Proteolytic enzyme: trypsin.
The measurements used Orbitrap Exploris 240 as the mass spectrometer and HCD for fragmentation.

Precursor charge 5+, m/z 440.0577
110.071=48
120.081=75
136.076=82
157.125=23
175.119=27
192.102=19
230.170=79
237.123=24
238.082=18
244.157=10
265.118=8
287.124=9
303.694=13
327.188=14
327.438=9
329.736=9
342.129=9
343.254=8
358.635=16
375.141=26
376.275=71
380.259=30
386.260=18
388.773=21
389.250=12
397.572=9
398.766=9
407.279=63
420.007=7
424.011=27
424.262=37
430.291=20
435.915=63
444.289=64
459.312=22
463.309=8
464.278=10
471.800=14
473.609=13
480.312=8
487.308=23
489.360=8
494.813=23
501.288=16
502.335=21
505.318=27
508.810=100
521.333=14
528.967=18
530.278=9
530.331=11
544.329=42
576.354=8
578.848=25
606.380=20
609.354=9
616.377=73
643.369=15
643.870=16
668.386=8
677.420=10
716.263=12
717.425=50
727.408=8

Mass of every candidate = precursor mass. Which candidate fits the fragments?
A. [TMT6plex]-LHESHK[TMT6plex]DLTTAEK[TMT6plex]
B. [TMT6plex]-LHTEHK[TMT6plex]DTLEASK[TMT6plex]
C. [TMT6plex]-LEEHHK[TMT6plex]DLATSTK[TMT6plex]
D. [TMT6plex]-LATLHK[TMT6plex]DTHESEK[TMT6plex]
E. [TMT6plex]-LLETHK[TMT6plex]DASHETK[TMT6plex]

Candidate A. Matched b and y ions per candidate: 9 for A, 4 for B, 2 for C, 3 for D and 2 for E.

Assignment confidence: secure
Peak identities: 110.071 = imm. H, 230.170 = tag ion, 244.157 = y2-H2O^2, 343.254 = b1, 376.275 = y1, 397.572 = b6^3, 435.915 = b7^3, 473.609 = b8^3, 480.312 = b2, 487.308 = y2-H2O, 505.318 = y2, 576.354 = y3, 609.354 = b3